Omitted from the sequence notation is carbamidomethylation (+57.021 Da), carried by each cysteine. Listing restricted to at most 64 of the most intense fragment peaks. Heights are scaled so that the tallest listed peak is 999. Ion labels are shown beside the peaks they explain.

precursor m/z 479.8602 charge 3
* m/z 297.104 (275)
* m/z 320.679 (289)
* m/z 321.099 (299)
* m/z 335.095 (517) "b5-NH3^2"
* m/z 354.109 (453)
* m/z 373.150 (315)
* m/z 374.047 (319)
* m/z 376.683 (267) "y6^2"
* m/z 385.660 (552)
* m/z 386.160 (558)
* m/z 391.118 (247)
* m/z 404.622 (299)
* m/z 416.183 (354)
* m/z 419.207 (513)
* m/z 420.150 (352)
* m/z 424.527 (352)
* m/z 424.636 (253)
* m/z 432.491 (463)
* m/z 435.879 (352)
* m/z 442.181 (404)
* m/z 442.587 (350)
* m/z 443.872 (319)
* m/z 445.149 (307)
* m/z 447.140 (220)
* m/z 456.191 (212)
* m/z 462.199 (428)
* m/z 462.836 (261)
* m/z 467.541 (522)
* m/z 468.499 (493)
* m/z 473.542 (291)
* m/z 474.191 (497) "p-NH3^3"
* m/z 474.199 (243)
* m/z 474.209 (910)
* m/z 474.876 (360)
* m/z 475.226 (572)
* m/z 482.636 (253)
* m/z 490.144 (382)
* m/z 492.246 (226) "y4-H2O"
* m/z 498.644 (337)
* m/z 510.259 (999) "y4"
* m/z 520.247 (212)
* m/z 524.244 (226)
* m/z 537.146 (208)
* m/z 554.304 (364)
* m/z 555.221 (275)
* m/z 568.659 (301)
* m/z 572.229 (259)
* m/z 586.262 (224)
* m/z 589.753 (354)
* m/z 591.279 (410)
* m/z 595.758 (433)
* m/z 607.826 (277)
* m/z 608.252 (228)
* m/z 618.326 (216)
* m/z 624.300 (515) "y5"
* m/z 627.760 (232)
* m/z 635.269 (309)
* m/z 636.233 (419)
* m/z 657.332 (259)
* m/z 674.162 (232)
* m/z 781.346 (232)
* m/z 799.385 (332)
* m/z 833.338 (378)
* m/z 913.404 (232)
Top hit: CHNCNQNFESK
Estimated confidence: 0.90
Formula: C56H84N20O21S2; Calculated mass: 1436.5561 Da; Protein match: Uncharacterized protein (NEF87_002529, A0ABY6HUV7); Location: 21-31; Taxon: Candidatus Lokiarchaeum; Precursor neutral mass: 1436.559 Da; Residues whose order the peaks leave open: C1-N5, F8-K11

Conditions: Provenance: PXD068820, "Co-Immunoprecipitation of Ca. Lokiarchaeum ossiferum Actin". Material from Candidatus Lokiarchaeum ossiferum was analysed. Recorded for this sample: material: formaldehyde-crosslinked cell lysate; treatment: IgG beads (control); extract: immunoprecipitation, on-bead digest. Peptides were generated by digestion with trypsin. The mass spectrometer was timsTOF HT.